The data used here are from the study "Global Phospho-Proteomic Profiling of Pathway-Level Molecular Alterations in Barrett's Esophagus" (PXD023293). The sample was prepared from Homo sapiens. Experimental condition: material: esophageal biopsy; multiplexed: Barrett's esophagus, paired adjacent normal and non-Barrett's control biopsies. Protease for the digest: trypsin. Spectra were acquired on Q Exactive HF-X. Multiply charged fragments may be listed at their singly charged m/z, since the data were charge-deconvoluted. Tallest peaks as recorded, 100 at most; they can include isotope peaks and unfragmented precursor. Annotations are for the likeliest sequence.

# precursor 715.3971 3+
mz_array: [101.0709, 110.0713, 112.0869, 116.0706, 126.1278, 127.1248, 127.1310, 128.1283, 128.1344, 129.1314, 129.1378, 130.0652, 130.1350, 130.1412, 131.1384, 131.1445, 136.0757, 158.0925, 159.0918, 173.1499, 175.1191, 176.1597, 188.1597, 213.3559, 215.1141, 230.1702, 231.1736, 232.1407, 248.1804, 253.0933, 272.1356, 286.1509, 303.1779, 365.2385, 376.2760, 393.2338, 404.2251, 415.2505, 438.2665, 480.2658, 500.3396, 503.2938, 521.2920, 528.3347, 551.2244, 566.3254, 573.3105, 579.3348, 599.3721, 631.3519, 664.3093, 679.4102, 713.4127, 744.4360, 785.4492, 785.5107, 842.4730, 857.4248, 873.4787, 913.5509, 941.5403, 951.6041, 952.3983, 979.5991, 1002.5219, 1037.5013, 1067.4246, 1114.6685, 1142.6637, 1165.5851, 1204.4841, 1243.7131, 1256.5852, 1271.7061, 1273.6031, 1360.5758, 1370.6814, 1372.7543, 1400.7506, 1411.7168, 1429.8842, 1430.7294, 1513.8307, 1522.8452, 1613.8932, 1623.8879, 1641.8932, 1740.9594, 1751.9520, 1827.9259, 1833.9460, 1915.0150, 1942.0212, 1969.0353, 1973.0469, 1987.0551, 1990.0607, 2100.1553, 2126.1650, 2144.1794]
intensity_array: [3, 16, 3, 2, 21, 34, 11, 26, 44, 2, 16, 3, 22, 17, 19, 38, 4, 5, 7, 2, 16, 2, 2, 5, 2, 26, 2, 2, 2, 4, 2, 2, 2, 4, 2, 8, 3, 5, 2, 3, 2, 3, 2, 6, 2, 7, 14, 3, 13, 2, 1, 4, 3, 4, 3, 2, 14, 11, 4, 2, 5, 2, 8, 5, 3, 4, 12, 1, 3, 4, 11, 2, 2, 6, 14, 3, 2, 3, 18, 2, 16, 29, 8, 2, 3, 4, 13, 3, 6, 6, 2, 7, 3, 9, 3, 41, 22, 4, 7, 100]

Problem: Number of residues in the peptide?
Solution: A total of 14 residues.

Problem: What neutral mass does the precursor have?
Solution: 2143.169 Da, calculated as (m/z − 1.00728) × 3.

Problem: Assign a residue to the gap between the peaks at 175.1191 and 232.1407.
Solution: Taking the difference yields 57.0216, in agreement with glycine (G), residue mass 57.0215.

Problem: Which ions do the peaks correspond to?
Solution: {"101.0709": "imm. Q", "112.0869": "imm. R-NH3", "126.1278": "reporter ion", "127.1248": "reporter ion", "127.1310": "reporter ion", "128.1283": "reporter ion", "128.1344": "reporter ion", "129.1314": "reporter ion", "129.1378": "reporter ion", "130.1350": "reporter ion", "130.1412": "reporter ion", "131.1384": "reporter ion", "131.1445": "reporter ion", "136.0757": "imm. Y", "158.0925": "y1-NH3+", "175.1191": "y1+", "215.1141": "y2-NH3+", "230.1702": "whole tag", "231.1736": "whole tag M+1", "232.1407": "y2+", "286.1509": "y3-NH3+", "303.1779": "y3+", "365.2385": "a1+", "393.2338": "b1+", "404.2251": "y4+", "503.2938": "y5+", "521.2920": "b2+", "631.3519": "y6+", "744.4360": "y7+", "873.4787": "y8+", "951.6041": "a4+", "979.5991": "b4+", "1002.5219": "y9+", "1114.6685": "a5+", "1142.6637": "b5+", "1165.5851": "y10+", "1243.7131": "a6+", "1271.7061": "b6+", "1372.7543": "a7+", "1400.7506": "b7+", "1513.8307": "b8+", "1522.8452": "y11+", "1613.8932": "a9+", "1623.8879": "y12+", "1641.8932": "b9+", "1740.9594": "b10+", "1751.9520": "y13+", "2144.1794": "p+"}

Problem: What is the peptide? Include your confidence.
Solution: (tmt)-YQTK(tmt)YEELQVTAGR
Estimated confidence: near certain, 99%
Also possible: none

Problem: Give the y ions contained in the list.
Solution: y1, y2, y3, y4, y5, y6, y7, y8, y9, y10, y11, y12 and y13.

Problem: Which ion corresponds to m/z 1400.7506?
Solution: The peak at m/z 1400.7506 belongs to b7+, i.e. the first 7 residues (YQTKYEE), charge 1+.

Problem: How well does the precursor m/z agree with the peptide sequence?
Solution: The theoretical value, m/z 715.3966, yields a relative error of +0.7 ppm.

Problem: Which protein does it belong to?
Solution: Keratin, type II cytoskeletal 75 (KRT75, O95678), residues 342 to 355 (other genes whose proteins hold it: 2).